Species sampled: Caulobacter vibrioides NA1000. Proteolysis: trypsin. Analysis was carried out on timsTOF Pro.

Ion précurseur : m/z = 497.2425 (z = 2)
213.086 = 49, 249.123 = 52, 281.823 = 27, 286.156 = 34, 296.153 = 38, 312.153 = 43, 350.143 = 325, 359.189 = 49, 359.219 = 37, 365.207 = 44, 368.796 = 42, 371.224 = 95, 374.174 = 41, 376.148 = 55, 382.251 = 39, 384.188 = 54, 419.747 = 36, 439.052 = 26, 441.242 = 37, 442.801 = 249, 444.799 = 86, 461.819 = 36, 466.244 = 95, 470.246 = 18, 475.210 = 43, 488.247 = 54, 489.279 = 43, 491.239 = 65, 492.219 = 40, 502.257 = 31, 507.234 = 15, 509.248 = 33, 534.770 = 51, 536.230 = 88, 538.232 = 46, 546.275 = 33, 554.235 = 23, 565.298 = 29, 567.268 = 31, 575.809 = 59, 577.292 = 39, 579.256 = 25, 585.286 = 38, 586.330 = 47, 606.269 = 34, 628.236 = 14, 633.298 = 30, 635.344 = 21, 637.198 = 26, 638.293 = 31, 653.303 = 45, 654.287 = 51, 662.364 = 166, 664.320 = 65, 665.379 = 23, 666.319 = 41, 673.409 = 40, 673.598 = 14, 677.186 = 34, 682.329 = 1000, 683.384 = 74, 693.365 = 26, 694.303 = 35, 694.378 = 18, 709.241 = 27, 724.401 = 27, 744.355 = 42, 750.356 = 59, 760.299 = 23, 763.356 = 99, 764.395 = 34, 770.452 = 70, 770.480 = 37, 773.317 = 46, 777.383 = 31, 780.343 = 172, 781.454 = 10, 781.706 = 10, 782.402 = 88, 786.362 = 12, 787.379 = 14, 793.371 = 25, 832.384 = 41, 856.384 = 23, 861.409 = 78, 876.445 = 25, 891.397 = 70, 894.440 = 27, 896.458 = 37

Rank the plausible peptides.
1. DPVPDHWK (prob. 90%)

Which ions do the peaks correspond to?
y3+ at 470.246, y4+ at 585.286, y5+ at 682.329, b2+ at 213.086, b3+ at 312.153, y4-H2O+ at 567.268, y5-H2O+ at 664.320, y7-NH3+ at 861.409, p-H2O++ at 488.247, int. PDH at 350.143